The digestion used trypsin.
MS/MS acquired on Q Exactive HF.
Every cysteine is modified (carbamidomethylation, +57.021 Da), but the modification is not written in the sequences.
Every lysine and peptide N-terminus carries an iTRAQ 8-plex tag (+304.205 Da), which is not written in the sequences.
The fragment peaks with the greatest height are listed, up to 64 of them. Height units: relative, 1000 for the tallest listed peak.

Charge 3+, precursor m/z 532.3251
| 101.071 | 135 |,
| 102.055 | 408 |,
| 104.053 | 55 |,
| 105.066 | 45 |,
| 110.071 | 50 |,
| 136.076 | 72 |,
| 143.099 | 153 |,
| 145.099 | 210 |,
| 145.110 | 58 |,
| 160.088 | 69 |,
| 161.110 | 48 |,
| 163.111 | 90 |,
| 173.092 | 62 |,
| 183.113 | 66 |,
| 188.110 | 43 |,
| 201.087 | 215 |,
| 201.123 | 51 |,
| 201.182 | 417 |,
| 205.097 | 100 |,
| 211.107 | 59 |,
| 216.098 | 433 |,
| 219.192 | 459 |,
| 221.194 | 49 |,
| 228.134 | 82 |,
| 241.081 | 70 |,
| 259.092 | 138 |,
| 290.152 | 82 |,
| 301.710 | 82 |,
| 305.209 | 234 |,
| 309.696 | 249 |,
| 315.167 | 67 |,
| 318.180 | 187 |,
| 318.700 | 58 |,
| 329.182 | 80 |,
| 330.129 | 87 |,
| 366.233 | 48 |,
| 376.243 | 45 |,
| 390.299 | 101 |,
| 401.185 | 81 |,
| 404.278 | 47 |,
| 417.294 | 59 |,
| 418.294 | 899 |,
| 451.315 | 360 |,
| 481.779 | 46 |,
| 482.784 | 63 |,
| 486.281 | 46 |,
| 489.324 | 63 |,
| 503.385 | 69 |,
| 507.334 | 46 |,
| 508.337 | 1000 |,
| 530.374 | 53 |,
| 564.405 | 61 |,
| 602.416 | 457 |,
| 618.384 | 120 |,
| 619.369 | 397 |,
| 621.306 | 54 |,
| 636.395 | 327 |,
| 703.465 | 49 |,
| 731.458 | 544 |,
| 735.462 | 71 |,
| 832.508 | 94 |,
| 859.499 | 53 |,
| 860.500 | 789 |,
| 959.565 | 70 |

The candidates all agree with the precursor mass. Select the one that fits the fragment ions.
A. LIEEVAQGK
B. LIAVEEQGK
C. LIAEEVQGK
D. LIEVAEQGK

Candidate C, LIAEEVQGK. In terms of matched b and y ions, the counts are 6 for A, 7 for B, 10 for C and 6 for D.

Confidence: 0.99
Identified fragments:
451.32 y1
508.34 y2
636.40 y3
318.70 y3(2+)
735.46 y4
418.29 b1
602.42 b3
731.46 b4
860.50 b5
959.57 b6
618.38 y3-18
619.37 y3-17
390.30 a1
503.39 a2
703.47 a4
832.51 a5
173.09 AE-28 internal
201.09 AE internal
228.13 VQ internal
241.08 EE-18 internal
259.09 EE internal
330.13 AEE internal
101.07 Imm-Q
102.06 Imm-E
305.21 whole tag